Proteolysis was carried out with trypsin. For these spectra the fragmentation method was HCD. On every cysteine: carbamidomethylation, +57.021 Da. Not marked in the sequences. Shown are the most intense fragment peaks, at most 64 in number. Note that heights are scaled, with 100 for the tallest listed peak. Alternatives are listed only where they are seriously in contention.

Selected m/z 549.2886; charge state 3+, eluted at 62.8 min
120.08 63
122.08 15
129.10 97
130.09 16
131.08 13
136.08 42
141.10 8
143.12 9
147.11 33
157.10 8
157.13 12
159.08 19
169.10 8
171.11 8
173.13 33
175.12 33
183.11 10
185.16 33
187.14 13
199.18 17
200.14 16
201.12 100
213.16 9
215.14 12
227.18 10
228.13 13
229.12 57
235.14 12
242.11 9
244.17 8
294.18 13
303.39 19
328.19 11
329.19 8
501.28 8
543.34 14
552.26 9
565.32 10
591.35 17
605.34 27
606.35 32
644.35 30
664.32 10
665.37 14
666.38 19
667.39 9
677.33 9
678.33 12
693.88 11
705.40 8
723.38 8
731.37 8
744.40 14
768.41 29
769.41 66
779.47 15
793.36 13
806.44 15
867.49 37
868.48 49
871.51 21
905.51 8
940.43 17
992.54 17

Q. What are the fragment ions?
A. 147.11 y1 +K, 294.18 y2 +F, 591.35 y5 +PSL, 705.40 y6 +N, 806.44 y7 +T, 905.51 y8 +V, 992.54 y9 +S, 644.35 y12^2+ +TGH, 693.88 y13^2+ +V, 744.40 y14^2+ +T, 159.08 b2 +AS, 129.10 y1-H2O, 130.09 y1-NH3, 242.11 b3-H2O, 131.08 a2, 120.08 immonium F

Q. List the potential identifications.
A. ASTVTGHSVTNPSLFK (confidence 99%)

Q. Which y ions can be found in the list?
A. y1, y2, y5, y6, y7, y8, y9, y12, y13 and y14.